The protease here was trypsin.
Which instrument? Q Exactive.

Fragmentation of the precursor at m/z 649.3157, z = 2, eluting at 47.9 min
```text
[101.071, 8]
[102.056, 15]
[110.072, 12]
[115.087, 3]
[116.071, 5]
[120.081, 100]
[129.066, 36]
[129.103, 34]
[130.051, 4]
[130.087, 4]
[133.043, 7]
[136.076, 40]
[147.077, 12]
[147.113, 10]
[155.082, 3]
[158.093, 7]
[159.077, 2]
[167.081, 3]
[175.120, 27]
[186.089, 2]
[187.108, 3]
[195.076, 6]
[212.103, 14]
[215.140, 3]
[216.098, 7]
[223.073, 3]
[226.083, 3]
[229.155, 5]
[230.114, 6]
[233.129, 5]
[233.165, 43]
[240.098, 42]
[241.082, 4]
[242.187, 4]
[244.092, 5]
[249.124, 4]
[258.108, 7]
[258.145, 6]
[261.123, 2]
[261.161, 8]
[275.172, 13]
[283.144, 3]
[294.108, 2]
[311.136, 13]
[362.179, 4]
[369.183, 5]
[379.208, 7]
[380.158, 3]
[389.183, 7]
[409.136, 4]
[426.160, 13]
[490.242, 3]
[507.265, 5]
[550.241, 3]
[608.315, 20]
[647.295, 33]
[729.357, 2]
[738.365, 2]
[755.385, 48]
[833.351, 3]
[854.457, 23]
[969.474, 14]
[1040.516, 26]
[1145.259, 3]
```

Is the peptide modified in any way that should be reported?
No reportable modification.

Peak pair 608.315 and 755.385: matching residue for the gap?
Gap of 147.070 observed, consistent with residue mass 147.068 for phenylalanine (F).

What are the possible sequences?
EQADVFTQGFR (0.99)

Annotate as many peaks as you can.
101.071 imm. Q
102.056 a1
120.081 imm. F
158.093 y1-17
175.120 y1
186.089 internal-QG
230.114 a2
240.098 b2-18
241.082 b2-17
249.124 internal-FT
258.108 b2
311.136 b3-18
362.179 y3-17
369.183 y6-18^2
379.208 y3
426.160 b4-18
490.242 y4-17
507.265 y4
608.315 y5
738.365 y6-17
755.385 y6
854.457 y7
969.474 y8
1040.516 y9

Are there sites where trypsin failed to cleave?
No.

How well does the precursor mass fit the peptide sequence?
Computed m/z 649.3122, giving +5.4 ppm error.

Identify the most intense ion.
m/z 120.081 is labelled imm. F, which refers to the immonium ion of phenylalanine.